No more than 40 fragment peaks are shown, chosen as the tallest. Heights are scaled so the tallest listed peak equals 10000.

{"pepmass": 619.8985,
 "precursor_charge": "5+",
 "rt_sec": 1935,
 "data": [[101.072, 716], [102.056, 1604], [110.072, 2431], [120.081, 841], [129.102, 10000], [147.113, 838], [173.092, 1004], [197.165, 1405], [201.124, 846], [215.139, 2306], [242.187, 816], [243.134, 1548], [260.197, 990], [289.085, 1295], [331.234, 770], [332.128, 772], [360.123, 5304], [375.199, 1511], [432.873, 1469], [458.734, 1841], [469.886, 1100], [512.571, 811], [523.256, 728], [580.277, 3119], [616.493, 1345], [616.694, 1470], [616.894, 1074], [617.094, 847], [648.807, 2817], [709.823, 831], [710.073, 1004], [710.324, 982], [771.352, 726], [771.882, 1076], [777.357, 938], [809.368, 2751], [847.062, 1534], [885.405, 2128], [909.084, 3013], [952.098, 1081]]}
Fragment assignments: 580.277 y(10)(2+); 909.084 y(24)(3+); 648.807 y(11)(2+); 809.368 y(21)(3+); 110.072 immonium H; 215.139 int(LE-28); 885.405 y(23)(3+); 458.734 y(8)(2+); 102.056 immonium E; 243.134 int(LE); 847.062 y(22)(3+); 375.199 y(3); 616.694 prec-17(5+) 13C; 432.873 y(11)(3+); 616.493 prec-17(5+); 952.098 y(25)(3+); 771.882 b(14)(2+); 616.894 prec-17(5+) 13C2; 777.357 y(13)(2+); 617.094 prec-17(5+) 13C3; 242.187 b(2); 523.256 y(9)(2+); 771.352 y(20)(3+); 101.072 immonium Q
Leading candidate: KLEADINAMRGDLDEQHNEARNAEERA [strong, 90%]
Mods: none; Elemental formula: C124H203N43O48S; Mass error: +2.4 ppm; Explained intensity: 57%; Bonds covered: 12 of 26; Measured neutral mass: 3094.456 Da

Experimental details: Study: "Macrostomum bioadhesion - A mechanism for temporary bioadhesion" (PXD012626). Sample from Macrostomum lignano. The sample: strain: DV1; material: tail tissue; extract: deglycosylated. Enzyme: Lys-N. These are HCD spectra acquired on Q Exactive.